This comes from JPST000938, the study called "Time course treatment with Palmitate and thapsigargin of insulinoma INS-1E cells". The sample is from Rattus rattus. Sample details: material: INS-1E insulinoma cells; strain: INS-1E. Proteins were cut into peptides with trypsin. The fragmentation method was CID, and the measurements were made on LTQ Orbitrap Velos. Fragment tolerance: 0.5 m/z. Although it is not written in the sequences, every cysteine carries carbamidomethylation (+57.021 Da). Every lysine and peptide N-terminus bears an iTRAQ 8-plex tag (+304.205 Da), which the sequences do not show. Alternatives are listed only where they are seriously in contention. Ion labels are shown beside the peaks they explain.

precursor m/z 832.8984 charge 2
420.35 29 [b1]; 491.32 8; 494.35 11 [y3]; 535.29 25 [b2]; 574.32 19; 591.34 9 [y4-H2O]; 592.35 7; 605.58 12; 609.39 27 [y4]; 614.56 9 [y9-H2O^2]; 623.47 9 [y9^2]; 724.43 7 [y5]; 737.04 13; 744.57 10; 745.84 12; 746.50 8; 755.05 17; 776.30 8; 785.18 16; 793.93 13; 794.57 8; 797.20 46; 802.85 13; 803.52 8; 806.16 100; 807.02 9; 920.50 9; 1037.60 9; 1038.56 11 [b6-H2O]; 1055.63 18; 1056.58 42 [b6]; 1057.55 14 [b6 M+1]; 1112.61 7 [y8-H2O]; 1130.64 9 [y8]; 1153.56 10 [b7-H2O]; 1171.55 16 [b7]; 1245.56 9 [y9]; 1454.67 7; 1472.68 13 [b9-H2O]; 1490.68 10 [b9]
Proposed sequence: DDYSRDDYRR (prob. 99%)
Modifications: only the fixed ones; Calculated mass: 1663.7857 Da; Mass error: -2.1 ppm; Protein match: Eukaryotic translation initiation factor 4B (Eif4b, Q5RKG9); Position in protein: 314-323; Observed mass: 1663.782 Da; Residues the ladder does not order: Y3-R5, Y8-R9